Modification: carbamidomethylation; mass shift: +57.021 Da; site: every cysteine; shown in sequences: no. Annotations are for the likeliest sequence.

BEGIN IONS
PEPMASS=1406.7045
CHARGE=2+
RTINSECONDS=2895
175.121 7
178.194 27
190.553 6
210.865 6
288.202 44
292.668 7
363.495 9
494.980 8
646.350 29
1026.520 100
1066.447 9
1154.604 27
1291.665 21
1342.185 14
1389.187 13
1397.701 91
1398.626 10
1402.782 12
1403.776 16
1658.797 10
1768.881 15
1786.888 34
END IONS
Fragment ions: 1026.520 y10 | 1397.701 p-H2O++ | 288.202 y2 | 1786.888 b16 | 646.350 y6 | 1154.604 y11 | 1291.665 y12 | 1768.881 b16-H2O | 1342.185 y25++ | 1658.797 b15 | 175.121 y1
Peptide: EPQPEVAAAEEEKLHKPPADSGVDLR
ID confidence: 0.90
Molecular formula: C121H194N34O43; Intensity explained: 76%; Bonds covered: 7 of 25; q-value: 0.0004; Source protein: Monocarboxylate transporter 4 (SLC16A3, O15427); Organism: Homo sapiens

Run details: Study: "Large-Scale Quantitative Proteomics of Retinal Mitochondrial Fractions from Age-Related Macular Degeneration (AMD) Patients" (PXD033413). This one is from Homo sapiens. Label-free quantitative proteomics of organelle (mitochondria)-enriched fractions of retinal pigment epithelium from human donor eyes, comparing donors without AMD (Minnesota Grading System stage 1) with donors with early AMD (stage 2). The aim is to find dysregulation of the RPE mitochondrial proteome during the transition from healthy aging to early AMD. The digesting enzyme was trypsin. Spectra from Orbitrap Fusion Lumos.